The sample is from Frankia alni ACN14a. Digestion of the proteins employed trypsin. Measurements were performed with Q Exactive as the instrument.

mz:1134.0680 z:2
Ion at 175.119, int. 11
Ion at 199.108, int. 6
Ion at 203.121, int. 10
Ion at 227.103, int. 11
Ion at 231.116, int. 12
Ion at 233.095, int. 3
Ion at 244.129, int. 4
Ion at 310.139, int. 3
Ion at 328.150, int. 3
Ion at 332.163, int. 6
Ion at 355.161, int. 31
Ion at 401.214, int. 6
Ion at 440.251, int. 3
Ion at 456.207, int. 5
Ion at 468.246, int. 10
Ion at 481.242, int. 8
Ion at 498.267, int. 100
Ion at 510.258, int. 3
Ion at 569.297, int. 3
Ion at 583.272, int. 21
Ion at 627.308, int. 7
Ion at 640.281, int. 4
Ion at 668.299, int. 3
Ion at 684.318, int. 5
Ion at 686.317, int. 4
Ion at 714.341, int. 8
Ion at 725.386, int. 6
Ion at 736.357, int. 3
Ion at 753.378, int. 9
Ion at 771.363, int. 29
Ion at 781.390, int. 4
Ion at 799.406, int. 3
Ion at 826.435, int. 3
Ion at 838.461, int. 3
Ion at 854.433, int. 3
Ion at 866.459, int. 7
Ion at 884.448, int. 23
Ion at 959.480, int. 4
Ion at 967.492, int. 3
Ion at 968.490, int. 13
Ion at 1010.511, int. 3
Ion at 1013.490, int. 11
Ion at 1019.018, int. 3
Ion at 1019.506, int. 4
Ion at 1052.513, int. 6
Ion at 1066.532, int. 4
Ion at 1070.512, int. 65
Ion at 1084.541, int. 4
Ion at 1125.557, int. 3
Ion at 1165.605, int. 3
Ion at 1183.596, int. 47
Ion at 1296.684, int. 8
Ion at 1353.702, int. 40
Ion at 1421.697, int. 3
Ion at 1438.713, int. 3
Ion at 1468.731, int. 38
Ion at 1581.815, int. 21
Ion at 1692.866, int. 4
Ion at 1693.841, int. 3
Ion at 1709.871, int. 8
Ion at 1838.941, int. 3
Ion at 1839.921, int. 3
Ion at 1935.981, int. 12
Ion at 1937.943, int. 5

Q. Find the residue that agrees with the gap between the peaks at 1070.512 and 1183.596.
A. Subtraction gives 113.084, which matches the residue mass of leucine or isoleucine (L/I) (113.084).

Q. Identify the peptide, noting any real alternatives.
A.
  VMTPEQLDGLLGELGSEPPER: 0.99

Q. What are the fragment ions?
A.
175.119	y1
199.108	int. TP
203.121	a2
227.103	int. PE
231.116	b2
233.095	int. MT
310.139	int. TPE-H2O
328.150	int. TPE
332.163	b3
355.161	int. PEQ
401.214	y3
456.207	int. TPEQ
468.246	int. PEQL
481.242	y4-NH3
498.267	y4
583.272	int. PEQLD
627.308	y5
686.317	b6
714.341	y6
771.363	y7
781.390	b7-H2O
799.406	b7
884.448	y8
959.480	y18-H2O++
968.490	y18++
1013.490	y9
1019.018	y19++
1066.532	b10-H2O
1070.512	y10
1084.541	b10
1125.557	p-NH3++
1183.596	y11
1296.684	y12
1353.702	y13
1468.731	y14
1581.815	y15
1709.871	y16
1935.981	y18

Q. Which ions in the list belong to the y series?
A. y1, y3, y4, y5, y6, y7, y8, y9, y10, y11, y12, y13, y14, y15, y16, y18 and y19.

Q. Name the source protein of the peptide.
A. PPM-type phosphatase domain-containing protein (FRAAL6686, Q0RB79), residues 406 to 426.

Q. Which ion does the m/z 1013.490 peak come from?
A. The peak at m/z 1013.490 is y9: the last 9 residues (ELGSEPPER), charge 1+.